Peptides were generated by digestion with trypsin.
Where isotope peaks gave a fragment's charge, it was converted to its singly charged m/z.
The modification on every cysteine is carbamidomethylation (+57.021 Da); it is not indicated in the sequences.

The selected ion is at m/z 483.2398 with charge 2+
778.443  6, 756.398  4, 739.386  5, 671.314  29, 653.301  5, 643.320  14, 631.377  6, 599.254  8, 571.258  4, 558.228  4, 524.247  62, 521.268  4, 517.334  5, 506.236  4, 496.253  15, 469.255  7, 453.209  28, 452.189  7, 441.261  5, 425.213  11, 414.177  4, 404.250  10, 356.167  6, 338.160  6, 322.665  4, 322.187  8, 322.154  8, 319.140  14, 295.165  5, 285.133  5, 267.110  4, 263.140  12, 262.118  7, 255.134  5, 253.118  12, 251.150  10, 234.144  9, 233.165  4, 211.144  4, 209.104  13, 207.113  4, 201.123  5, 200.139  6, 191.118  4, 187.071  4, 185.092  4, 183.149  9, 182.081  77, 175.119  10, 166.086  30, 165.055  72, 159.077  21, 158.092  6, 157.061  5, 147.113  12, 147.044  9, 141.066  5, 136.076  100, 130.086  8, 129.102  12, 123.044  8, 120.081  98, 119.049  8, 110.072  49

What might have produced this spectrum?
SDIHAFLY [fairly high]

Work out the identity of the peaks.
y1 +Y 182.081; y2 +L 295.165; b4 453.209; b5 +A 524.247; b6 +F 671.314; b5-18 506.236; b6-18 653.301; a4 425.213; a5 496.253; a6 643.320; internal-HA 209.104; internal-IH 251.150; internal-IHA 322.187; internal-IHAF 469.255; H immonium 110.072; F immonium 120.081; Y immonium 136.076

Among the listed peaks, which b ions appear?
b4, b5 and b6.

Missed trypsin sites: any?
No missed sites.

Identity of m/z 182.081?
What appears at m/z 182.081 is y1, namely the last residue (Y), charge 1+.